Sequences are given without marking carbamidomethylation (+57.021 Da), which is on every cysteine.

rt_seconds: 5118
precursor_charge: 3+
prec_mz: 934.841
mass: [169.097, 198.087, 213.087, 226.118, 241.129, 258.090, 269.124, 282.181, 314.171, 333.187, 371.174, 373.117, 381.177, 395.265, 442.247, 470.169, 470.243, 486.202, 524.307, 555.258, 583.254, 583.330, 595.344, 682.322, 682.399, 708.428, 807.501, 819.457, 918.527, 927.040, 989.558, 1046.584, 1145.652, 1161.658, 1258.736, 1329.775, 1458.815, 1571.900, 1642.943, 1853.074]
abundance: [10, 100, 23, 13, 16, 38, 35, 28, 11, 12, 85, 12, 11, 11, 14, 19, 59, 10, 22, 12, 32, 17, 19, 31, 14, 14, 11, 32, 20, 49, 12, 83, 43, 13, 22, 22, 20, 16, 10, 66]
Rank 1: (+43.01)-GPAPDPCLVPLALEALVGAVHVLHASR (0.99)
Explained intensity: 94% | Backbone bonds with an ion: 18 of 26 | Protein match: Neurobeachin-like protein 2 (NBEAL2, Q6ZNJ1) | Residues: 239-265 | Precursor neutral mass: 2801.501 Da
Annotated peaks: 198.087 (b2) | 371.174 (internal PCL) | 1046.584 (y10) | 1853.074 (y18) | 470.243 (y4) | 927.040 (y18^2) | 1145.652 (y11) | 258.090 (internal PC) | 269.124 (b3) | 819.457 (y7) | 583.254 (internal PDPCL) | 682.322 (internal PDPCLV) | 282.181 (internal PLA) | 213.087 (internal PD) | 1329.775 (y13) | 524.307 (internal PLALE) | 1258.736 (y12) | 1458.815 (y14) | 918.527 (y8) | 470.169 (internal PDPC) | 595.344 (internal PLALEA) | 583.330 (y5) | 241.129 (a3) | 1571.900 (y15) | 682.399 (y6) | 1161.658 (y22^2) | 989.558 (y9) | 333.187 (y3) | 373.117 (internal DPC) | 381.177 (internal PAPD) | 395.265 (internal PLAL) | 314.171 (internal ALE) | 169.097 (internal PA) | 1642.943 (y16) | 486.202 (internal DPCL)

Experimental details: Taxonomy: Homo sapiens. Sample conditions: clinical group: histologically normal; time: adult; material: monocytes; extract: basic reversed-phase peptide fractionation; method: basic reversed-phase fractionation, LTQ Orbitrap Elite; fraction: 06. Protein digestion was performed with trypsin. Fragmentation was done with HCD.